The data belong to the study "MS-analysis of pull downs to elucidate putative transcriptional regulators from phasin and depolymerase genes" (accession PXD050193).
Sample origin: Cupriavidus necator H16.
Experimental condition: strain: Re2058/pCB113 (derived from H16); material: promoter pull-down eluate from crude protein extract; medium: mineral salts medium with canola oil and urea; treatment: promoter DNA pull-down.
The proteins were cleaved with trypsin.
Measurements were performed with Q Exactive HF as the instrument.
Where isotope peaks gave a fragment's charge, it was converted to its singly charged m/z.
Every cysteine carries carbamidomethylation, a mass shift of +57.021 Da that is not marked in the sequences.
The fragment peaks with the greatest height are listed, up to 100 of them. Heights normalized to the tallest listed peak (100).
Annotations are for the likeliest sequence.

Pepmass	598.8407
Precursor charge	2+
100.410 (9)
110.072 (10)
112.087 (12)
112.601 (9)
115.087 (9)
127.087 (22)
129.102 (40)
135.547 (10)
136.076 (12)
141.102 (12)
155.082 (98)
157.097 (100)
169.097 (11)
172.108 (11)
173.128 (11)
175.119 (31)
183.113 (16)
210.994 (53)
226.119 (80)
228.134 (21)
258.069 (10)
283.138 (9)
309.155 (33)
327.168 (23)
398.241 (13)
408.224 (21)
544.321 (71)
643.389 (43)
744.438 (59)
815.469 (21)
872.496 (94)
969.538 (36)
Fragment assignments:
175.119,y1 +R
544.321,y5
643.389,y6 +V
744.438,y7 +T
815.469,y8 +A
872.496,y9 +G
157.097,b2 +VG
228.134,b3 +A
129.102,a2
127.087,internal-PG-CO
141.102,internal-AP-CO
155.082,internal-PG
169.097,internal-AP
226.119,internal-GAP
283.138,internal-GAPG
327.168,internal-PGAT
398.241,internal-VGLQ
112.087,Imm-R-NH3
First choice: VGAPGATVGLQAR
Assignment confidence: very high
Mods: none
Elemental formula: C51H89N17O16
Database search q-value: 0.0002
Precursor neutral mass: 1195.667 Da